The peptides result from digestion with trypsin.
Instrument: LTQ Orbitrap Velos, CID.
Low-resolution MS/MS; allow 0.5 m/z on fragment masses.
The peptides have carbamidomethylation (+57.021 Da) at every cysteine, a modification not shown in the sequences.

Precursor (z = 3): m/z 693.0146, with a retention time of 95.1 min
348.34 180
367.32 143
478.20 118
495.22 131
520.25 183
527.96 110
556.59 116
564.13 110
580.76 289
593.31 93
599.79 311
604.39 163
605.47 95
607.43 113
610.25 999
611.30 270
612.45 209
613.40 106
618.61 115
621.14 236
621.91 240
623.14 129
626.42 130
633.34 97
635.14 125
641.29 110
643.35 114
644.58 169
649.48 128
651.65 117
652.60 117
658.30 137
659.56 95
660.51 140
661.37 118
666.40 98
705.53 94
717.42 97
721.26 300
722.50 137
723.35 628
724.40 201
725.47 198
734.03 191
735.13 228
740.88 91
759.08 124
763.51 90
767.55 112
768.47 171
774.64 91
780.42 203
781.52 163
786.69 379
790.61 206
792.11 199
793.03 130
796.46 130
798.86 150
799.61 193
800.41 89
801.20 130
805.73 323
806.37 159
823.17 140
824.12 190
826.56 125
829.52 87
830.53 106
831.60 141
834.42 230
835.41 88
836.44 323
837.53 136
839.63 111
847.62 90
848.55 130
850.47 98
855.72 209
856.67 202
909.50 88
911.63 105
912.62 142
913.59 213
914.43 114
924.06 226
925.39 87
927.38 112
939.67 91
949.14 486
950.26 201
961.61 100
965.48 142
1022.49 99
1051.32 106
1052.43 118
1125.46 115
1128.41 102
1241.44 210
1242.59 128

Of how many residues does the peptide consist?
18 residues long.

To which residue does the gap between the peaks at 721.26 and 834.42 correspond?
They sit 113.16 apart, and that matches leucine or isoleucine (L/I) (residue mass 113.08).

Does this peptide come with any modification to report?
Yes, report a heavy SILAC label on R1 and a heavy SILAC label on R18.

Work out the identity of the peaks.
495.22 is y4, 610.25 is y5 +D, 723.35 is y6 +I, 836.44 is y7 +L, 965.48 is y8 +E, 1128.41 is y9 +Y, 478.20 is b4, 721.26 is b7 +GSV, 834.42 is b8 +I, 1241.44 is b11 +DYE, 949.14 is b17²⁺, 913.59 is b16²⁺ or y16-H2O²⁺, 611.30 is y5 13C, 724.40 is y6 13C, 835.41 is b8 13C, 837.53 is y7 13C, 1242.59 is b11 13C

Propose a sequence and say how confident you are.
R(+6)AEDGSVIDYELIDQDAR(+6), almost certain, 99%

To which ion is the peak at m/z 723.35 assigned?
Assignment for m/z 723.35: y6, i.e. the last 6 residues (IDQDAR), charge 1+.

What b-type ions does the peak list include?
b4, b7, b8, b11 and b17.

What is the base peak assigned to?
The annotation at m/z 610.25 is y5, which stands for the last 5 residues (DQDAR), charge 1+.